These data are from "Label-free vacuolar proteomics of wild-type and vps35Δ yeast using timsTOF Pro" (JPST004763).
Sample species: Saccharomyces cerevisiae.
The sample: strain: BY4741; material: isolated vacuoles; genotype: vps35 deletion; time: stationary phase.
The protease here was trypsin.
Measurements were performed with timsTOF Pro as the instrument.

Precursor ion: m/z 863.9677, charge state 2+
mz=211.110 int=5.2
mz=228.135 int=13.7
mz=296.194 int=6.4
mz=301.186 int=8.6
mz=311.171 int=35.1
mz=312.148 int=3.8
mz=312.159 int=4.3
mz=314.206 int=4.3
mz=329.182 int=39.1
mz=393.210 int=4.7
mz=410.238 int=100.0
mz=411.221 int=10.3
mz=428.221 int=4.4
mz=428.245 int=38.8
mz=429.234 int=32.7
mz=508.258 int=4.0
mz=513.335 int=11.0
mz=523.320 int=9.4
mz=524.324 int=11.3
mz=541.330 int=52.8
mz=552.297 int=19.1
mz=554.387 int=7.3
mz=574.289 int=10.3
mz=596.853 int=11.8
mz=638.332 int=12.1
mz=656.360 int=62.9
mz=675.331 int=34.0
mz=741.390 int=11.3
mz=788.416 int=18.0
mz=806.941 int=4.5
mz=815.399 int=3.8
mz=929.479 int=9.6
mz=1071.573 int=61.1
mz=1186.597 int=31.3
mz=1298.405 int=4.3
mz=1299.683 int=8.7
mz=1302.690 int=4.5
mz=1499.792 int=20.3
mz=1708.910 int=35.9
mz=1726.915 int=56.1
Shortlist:
1. NLTVLDPSVLTYYTK (0.99)
Modified residues: none
Monoisotopic mass: 1725.9189 Da
Source protein: Peroxisomal membrane protein PEX25 (PEX25, Q02969)
Position in protein: 110-124
Fragment ions: y3 (411.221), y4 (574.289), y5 (675.331), y6 (788.416), y9 (1071.573), y10 (1186.597), y11 (1299.683), y13 (1499.792), y14^2 (806.941), b2 (228.135), b3 (329.182), b4 (428.245), b5 (541.330), b6 (656.360), y3-18 (393.210), y13-18^2 (741.390), b2-17 (211.110), b3-18 (311.171), b3-17 (312.159), b4-18 (410.238), b5-18 (523.320), a3 (301.186), a5 (513.335), p (1726.915), int. LTV-18 (296.194), int. LTV (314.206), int. TVLD (429.234)